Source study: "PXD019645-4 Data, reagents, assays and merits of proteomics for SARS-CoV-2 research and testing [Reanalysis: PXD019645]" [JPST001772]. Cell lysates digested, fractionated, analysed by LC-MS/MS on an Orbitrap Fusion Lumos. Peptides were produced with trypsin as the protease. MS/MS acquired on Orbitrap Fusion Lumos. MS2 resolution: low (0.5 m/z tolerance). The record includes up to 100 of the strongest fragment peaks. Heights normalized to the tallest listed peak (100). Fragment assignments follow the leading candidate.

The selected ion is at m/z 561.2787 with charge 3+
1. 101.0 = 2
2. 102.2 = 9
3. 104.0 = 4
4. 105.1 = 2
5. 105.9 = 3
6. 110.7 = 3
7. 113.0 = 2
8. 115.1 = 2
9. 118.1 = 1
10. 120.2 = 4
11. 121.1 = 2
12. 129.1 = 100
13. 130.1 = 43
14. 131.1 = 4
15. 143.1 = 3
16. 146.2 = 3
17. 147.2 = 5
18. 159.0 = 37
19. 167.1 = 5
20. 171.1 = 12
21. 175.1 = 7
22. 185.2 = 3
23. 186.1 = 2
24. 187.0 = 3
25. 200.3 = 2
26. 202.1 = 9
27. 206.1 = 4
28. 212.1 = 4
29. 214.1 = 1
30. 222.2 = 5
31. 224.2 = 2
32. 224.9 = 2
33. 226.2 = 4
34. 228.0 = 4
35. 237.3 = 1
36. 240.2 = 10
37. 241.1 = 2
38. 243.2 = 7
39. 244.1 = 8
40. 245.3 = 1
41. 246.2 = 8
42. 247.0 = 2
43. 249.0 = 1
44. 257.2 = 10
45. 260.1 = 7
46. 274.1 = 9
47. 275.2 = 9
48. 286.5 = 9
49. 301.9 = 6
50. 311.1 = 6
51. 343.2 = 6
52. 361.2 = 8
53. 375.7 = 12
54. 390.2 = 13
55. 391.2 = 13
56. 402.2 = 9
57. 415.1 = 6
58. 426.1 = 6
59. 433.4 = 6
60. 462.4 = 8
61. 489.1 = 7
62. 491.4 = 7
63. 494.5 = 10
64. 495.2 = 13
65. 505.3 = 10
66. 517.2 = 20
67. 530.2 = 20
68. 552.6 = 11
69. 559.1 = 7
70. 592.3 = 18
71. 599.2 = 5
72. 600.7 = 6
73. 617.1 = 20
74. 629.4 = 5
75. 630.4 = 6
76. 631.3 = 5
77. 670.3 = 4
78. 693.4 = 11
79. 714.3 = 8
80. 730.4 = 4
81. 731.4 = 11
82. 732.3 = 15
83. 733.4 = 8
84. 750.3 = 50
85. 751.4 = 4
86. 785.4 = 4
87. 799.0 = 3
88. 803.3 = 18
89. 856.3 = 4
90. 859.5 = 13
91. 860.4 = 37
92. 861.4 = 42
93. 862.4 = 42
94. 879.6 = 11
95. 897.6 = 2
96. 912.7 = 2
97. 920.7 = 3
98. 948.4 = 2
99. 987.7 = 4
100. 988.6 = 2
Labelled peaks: 147.2 -> y1 | 275.2 -> y2 | 505.3 -> y4 | 592.3 -> y5 | 693.4 -> y6 | 750.3 -> y7 | 375.7 -> y7^2+ | 879.6 -> y8 | 530.2 -> b4 | 617.1 -> b5 | 803.3 -> b6 | 402.2 -> b6^2+ | 495.2 -> b8^2+ | 732.3 -> y7-H2O | 240.2 -> b2-NH3 | 129.1 -> y1-H2O or b2^2+ | 257.2 -> b2 or y2-H2O | 159.0 -> imm. W | 733.4 -> y7-H2O 13C | 751.4 -> y7 13C
Match: KQC(+57.02)ISWEGTSTEKK
Reliability: high, 99%
PTMs: carbamidomethylation on C3 | Formula: C71H116N20O25S | Calculated monoisotopic mass: 1680.8141 Da | Precursor mass error: +0.1 ppm | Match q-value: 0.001 | Precursor neutral mass: 1680.814 Da | Residues whose order the peaks leave open: K1-I4, T11-E12